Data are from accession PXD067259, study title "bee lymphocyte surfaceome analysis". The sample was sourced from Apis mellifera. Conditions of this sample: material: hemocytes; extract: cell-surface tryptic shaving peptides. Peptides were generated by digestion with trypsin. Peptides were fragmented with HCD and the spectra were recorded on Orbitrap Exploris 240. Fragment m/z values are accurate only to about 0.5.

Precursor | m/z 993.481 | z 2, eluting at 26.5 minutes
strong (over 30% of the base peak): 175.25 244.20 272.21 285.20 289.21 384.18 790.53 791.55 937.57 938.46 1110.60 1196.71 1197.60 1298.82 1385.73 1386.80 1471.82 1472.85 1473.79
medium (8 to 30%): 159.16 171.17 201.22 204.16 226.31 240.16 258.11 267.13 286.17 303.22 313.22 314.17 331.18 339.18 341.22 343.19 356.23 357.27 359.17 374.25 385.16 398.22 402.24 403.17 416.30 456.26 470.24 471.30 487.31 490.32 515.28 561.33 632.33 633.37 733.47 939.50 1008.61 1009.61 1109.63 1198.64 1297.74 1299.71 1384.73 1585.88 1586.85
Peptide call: SGVSALSSTSTAFGTAASNNR
Assignment confidence: high
Mods: none
Elemental formula: C80H132N26O33
Intensity explained: 39%
Peak annotations:
- 1471.82: y15
- 289.21: y2
- 937.57: y9
- 244.20: b3
- 790.53: y8 or b9
- 272.21: y2-17
- 1196.71: y12
- 175.25: y1
- 490.32: y4
- 561.33: y5
- 402.24: b5
- 313.22: b4-18
- 1384.73: y14
- 1008.61: y10
- 331.18: b4
- 374.25: a5
- 1109.63: y11
- 632.33: y6
- 515.28: b6
- 1297.74: y13
- 303.22: a4
- 733.47: y7
- 487.31: a6
- 226.31: b3-18